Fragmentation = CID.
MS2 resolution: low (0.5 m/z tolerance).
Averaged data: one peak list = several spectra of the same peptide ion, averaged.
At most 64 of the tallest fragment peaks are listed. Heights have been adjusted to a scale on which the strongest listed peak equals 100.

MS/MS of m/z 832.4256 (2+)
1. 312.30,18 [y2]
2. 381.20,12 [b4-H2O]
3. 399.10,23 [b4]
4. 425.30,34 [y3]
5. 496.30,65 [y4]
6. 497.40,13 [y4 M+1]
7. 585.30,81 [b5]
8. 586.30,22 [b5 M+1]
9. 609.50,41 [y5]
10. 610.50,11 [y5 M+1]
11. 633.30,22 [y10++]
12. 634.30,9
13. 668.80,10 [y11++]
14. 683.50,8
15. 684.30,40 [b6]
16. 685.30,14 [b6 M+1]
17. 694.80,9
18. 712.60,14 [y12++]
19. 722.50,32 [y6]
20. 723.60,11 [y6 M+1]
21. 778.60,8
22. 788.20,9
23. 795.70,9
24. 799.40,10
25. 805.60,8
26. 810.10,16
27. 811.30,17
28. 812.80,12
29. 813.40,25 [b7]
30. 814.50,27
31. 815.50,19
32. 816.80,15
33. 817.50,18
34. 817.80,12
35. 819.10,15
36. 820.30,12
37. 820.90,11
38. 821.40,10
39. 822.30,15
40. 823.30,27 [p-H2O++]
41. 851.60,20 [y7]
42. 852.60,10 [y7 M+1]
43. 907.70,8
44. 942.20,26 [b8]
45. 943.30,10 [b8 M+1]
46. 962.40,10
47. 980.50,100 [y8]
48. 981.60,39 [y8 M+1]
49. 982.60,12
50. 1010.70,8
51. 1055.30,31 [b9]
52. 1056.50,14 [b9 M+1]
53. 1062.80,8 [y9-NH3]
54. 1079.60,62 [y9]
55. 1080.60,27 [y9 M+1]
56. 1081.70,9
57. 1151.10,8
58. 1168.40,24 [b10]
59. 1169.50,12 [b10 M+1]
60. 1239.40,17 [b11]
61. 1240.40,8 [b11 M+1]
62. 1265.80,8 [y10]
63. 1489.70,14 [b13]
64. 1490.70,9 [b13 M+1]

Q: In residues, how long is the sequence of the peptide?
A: Residues: 14.

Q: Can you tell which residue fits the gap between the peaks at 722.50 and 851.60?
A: The gap is 129.10, which matches glutamate (E), residue mass 129.04.

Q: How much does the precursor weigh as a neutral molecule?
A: Neutral mass = 2 × (m/z − 1.00728) = 1662.837 Da.

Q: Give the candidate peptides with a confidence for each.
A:
  Q[Gln->pyro-Glu]ESAWVEELLALHR (prob. 99%)

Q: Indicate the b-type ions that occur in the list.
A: b4, b5, b6, b7, b8, b9, b10, b11 and b13.

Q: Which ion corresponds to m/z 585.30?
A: m/z 585.30 represents b5, namely the first 5 residues (QESAW), charge 1+.

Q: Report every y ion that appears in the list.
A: y2, y3, y4, y5, y6, y7, y8, y9, y10, y11 and y12.

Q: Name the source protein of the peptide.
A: Ectonucleotide pyrophosphatase/phosphodiesterase family member 1 (Enpp1, Q924C3), residues 854 to 867.